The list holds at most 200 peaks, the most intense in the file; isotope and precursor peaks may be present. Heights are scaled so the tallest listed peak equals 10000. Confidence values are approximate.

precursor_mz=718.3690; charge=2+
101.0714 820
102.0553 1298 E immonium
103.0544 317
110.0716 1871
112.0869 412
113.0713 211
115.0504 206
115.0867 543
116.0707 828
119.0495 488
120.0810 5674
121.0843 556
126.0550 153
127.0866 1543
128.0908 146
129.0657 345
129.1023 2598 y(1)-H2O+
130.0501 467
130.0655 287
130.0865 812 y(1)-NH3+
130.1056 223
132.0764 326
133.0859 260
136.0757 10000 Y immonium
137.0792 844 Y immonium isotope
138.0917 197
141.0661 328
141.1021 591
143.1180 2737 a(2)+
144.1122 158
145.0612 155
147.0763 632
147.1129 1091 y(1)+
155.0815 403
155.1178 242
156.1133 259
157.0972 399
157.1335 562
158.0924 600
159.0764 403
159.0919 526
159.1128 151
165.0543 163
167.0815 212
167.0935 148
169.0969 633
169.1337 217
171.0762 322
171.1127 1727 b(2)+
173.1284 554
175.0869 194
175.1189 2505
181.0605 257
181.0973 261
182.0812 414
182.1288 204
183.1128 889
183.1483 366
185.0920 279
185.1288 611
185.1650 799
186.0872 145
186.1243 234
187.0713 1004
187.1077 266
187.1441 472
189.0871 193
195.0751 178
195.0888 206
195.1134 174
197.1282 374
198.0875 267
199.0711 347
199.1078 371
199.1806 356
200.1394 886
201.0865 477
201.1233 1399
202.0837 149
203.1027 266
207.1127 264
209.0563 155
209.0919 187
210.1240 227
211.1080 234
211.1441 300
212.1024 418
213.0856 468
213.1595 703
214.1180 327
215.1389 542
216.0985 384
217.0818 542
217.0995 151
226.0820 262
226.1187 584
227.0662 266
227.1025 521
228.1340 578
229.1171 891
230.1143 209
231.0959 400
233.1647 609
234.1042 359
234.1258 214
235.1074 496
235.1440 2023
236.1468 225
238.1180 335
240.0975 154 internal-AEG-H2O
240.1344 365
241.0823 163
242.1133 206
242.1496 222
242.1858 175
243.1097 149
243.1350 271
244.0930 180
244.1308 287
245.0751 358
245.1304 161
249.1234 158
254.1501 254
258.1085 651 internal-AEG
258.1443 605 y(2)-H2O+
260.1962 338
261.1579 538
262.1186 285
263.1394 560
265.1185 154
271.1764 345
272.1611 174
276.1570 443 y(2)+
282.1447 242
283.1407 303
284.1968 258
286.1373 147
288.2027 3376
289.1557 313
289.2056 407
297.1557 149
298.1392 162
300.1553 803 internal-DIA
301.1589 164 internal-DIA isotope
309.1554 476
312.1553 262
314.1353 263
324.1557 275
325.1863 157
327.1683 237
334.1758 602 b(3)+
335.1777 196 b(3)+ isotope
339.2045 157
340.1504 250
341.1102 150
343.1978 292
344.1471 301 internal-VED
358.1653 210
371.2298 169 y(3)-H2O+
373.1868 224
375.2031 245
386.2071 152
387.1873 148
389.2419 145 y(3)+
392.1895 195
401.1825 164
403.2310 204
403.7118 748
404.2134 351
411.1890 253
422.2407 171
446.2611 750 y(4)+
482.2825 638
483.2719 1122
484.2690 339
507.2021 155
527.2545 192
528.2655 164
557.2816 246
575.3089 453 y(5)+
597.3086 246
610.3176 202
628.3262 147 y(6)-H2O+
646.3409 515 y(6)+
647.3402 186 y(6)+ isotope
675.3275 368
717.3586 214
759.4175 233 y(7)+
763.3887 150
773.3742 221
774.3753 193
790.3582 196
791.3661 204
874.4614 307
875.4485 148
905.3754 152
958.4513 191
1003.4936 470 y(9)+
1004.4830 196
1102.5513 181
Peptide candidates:
1. AVYVEDIAEGLEK, probability 99%
PTMs: none; Calculated monoisotopic mass: 1434.7242 Da; Error: -0.5 ppm; Intensity explained: 28%; Cleavages seen: 10 of 12; Measured neutral mass: 1434.723 Da; Order not shown by the fragments: A1-V2, E5-D6

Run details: Protein digestion was performed with trypsin. Tandem mass spectra were obtained by HCD.